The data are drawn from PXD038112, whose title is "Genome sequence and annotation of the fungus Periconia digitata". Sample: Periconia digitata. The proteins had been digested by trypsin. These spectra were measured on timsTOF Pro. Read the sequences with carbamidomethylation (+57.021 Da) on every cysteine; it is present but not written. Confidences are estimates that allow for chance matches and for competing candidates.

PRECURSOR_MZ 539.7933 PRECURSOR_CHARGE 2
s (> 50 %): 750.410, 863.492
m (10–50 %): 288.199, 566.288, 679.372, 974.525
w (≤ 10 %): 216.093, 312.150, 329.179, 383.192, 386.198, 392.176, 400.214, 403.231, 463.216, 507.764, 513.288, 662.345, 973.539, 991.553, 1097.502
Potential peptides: {"SQLALYDIR": "near certain, 99%"}
Mods: none
Molecular formula: C48H79N13O15
Calculated monoisotopic mass: 1077.5819 Da
Precursor mass error: -9.1 ppm
Bond coverage: 7 of 8
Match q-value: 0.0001
Taxon: Periconia digitata
Precursor neutral mass: 1077.572 Da
Peptide ends: one end was not made by the enzyme
Residues the ladder does not order: I8-R9
Marked peaks:
288.199,y2
403.231,y3
566.288,y4
679.372,y5
750.410,y6
863.492,y7
991.553,y8
216.093,b2
329.179,b3
400.214,b4
386.198,y3-NH3
662.345,y5-NH3
973.539,y8-H2O
974.525,y8-NH3
312.150,b3-NH3
383.192,b4-NH3
392.176,internal LYD
463.216,internal ALYD